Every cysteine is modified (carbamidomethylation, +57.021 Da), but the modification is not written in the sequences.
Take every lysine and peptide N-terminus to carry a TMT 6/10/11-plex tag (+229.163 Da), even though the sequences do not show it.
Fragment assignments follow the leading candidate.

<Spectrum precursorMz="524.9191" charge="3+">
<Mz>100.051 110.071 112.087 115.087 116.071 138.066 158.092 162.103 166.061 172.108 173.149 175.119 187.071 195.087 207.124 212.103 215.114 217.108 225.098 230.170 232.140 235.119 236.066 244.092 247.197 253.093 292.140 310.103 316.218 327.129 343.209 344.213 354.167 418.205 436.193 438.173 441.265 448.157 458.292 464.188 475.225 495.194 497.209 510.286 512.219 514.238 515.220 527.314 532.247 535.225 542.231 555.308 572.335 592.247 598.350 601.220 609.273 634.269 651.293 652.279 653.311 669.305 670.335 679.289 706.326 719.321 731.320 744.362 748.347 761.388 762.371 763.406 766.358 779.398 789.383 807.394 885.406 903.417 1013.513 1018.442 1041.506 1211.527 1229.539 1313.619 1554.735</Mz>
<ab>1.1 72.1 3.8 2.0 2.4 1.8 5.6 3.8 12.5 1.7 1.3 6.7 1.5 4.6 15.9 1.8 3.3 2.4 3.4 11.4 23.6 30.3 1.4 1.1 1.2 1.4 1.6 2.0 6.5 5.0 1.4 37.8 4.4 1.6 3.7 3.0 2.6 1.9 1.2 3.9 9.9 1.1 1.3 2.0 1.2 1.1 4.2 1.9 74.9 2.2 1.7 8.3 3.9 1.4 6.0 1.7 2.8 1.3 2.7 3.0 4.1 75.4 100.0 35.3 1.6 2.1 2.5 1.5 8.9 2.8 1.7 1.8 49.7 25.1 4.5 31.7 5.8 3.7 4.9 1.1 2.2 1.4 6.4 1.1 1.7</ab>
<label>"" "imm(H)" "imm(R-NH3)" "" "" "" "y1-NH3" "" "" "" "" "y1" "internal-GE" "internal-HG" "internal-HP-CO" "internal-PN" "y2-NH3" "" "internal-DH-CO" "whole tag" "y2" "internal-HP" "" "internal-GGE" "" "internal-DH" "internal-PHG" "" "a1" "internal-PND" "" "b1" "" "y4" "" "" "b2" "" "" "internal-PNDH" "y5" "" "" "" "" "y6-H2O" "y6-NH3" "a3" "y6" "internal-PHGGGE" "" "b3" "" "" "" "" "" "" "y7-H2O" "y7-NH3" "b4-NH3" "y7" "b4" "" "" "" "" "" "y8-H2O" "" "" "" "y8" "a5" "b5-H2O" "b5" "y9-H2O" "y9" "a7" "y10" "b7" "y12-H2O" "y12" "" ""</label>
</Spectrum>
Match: NPNDHPHGGGEGR - 99%
Mods: only the fixed ones
Theoretical neutral mass: 1571.7392 Da
Mass error: -2.4 ppm
Backbone bonds with an ion: 11 of 12
Protein: Large ribosomal subunit protein uL2 (rplB, P60431)
Protein positions: 226-238
Observed mass: 1571.735 Da
Cleavage: one end was not made by the enzyme

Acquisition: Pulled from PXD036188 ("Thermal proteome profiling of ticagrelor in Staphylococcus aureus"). Organism: Staphylococcus aureus. Sample details: tmt mix: ticagrelor doses and temperatures (2D thermal proteome profiling). Cleavage enzyme: trypsin. Recorded on Q Exactive.